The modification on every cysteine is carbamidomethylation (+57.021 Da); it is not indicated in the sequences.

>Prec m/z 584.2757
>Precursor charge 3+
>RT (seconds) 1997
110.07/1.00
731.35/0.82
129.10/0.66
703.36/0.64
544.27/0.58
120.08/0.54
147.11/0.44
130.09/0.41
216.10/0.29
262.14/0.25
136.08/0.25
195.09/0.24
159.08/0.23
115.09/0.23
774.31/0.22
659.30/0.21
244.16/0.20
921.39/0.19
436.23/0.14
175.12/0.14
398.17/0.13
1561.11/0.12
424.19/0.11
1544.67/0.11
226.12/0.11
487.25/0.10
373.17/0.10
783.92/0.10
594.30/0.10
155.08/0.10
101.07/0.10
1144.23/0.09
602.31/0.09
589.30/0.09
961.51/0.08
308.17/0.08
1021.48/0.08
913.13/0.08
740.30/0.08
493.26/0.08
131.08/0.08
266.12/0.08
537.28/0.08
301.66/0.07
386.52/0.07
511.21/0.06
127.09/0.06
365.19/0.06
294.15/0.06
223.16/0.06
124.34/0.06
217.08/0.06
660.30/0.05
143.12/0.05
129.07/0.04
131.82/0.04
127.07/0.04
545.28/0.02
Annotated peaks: 110.07 is immonium H; 731.35 is b8; 129.10 is y1-H2O; 703.36 is a8; 544.27 is y5; 120.08 is immonium F; 147.11 is y1; 130.09 is y1-NH3; 216.10 is b3; 262.14 is y2; 195.09 is internal GH; 159.08 is b2; 774.31 is y7; 659.30 is y6; 921.39 is y8; 398.17 is internal DGPQ; 424.19 is b5; 226.12 is internal PQ; 487.25 is y4; 373.17 is y3-NH3; 594.30 is b7; 155.08 is internal GP; 101.07 is immonium Q; 308.17 is internal HLG; 131.08 is a2; 266.12 is internal GAH; 537.28 is b6; 127.09 is internal GP-CO; 129.07 is internal GA
Peptide: TGGAHLGHVFDDGPQDK
Posterior probability: 99%
Mods: none
Monoisotopic mass: 1749.8071 Da
Mass error: -1.0 ppm
Share of listed intensity explained: 75%
Cleavages seen: 13 of 16
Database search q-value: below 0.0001
Observed mass: 1749.805 Da
Residues whose order the peaks leave open: T1-G2, A4-H5, P14-Q15

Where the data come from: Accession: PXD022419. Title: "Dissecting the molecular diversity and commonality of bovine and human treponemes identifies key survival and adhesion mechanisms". Enzyme used for proteolysis: trypsin. Instrument for these spectra: Q Exactive.